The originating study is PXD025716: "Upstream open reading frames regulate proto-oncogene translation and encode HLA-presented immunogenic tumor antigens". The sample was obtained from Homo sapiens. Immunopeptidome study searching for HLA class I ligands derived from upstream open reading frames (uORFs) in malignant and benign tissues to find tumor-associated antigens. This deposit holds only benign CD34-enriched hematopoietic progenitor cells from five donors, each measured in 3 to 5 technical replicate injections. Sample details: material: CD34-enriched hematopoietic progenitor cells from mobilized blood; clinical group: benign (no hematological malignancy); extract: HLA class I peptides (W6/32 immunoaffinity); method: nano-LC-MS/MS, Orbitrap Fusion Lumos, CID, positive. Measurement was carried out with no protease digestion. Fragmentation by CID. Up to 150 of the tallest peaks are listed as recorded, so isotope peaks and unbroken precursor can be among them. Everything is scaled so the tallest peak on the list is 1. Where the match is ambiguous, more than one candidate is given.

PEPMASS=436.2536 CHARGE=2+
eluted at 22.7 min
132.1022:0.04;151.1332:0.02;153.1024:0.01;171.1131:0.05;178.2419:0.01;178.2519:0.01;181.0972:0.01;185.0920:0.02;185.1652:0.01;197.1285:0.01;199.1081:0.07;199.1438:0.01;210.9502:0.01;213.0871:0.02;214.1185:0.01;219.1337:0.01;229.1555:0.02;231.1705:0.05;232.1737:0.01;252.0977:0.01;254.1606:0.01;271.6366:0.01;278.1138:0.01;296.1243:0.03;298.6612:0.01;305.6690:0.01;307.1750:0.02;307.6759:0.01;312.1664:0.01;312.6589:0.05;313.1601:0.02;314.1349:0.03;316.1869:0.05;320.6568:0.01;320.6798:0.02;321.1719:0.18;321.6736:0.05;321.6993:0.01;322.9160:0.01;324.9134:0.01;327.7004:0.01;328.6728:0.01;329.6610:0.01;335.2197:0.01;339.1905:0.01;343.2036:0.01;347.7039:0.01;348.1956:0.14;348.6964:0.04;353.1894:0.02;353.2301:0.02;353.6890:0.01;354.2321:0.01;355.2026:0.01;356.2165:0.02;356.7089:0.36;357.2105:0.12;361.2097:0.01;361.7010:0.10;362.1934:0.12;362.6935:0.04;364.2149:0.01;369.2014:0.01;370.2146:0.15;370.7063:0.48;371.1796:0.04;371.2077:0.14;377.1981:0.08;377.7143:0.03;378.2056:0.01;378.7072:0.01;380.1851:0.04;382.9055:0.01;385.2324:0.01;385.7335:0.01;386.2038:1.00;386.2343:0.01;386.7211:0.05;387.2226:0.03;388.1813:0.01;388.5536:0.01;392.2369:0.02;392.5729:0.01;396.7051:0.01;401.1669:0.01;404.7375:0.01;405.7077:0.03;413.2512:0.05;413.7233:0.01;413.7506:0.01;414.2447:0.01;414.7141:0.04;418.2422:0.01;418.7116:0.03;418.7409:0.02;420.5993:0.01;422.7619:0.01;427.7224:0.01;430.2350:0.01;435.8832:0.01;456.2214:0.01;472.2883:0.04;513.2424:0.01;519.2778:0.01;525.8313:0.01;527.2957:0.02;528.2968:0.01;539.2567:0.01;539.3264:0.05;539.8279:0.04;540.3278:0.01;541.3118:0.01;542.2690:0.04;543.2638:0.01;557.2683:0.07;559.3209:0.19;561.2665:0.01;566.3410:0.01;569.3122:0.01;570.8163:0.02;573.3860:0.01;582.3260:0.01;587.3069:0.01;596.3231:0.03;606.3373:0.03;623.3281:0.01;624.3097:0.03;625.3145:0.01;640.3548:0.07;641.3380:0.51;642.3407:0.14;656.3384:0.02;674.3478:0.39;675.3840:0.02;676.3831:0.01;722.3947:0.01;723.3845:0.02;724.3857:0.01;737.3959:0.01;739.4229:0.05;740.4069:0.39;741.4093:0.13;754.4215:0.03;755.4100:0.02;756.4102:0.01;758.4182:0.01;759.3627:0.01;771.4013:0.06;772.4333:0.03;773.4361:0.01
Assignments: y1 +L = 132.10, y2 +V = 231.17, y5 +SSN = 519.28, y6 +R = 675.38, y7 +P = 772.43, y7(2+) = 386.72, b2 +VP = 197.13, b3 +R = 353.23, b5 +SS = 527.30, b6 +N = 641.34, b6(2+) = 321.17, b7 +V = 740.41, b7(2+) = 370.71, y7-H2O = 754.42, y7-NH3 = 755.41, y7-H2O(2+) = 377.71, b3-H2O = 335.22, b6-H2O = 623.33, b6-NH3 = 624.31, b6-H2O(2+) = 312.17, b6-NH3(2+) = 312.66, b7-H2O = 722.39, b7-NH3 = 723.38, b7-H2O(2+) = 361.70, b7-NH3(2+) = 362.19, SSNV internal = 388.18, PRSSN internal = 542.27, y2+i = 232.17, b6-NH3(2+)+i = 313.16, b6(2+)+i = 321.67, b3+i = 354.23, b7-NH3(2+)+i = 362.69, b7(2+)+i = 371.21, y7(2+)+i = 387.22, b5+i = 528.30, b6-NH3+i = 625.31, b6+i = 642.34, y6+i = 676.38, b7-NH3+i = 724.39, b7+i = 741.41, y7-NH3+i = 756.41, y7+i = 773.44
First choice: VPRSSNVL - 99%
Modified residues: none
Chemical formula: C37H66N12O12
Monoisotopic mass: 870.4923 Da
Precursor error: +0.4 ppm
Matched intensity: 41%
Bonds covered: 6 of 7
Protein: V-type proton ATPase subunit C 1 (ATP6V1C1, P21283)
Organism: Homo sapiens
Neutral mass: 870.493 Da
Stretches of unproven order: none
Likely co-fragmented peptide: TPDSRPSL (2+), giving b2 = 199.11, y2 = 219.13, b3 = 314.13, y3 = 316.19, b4 = 401.17, y4 = 472.29, b5 = 557.27, y5 = 559.32, y6 = 674.35, y7 = 771.40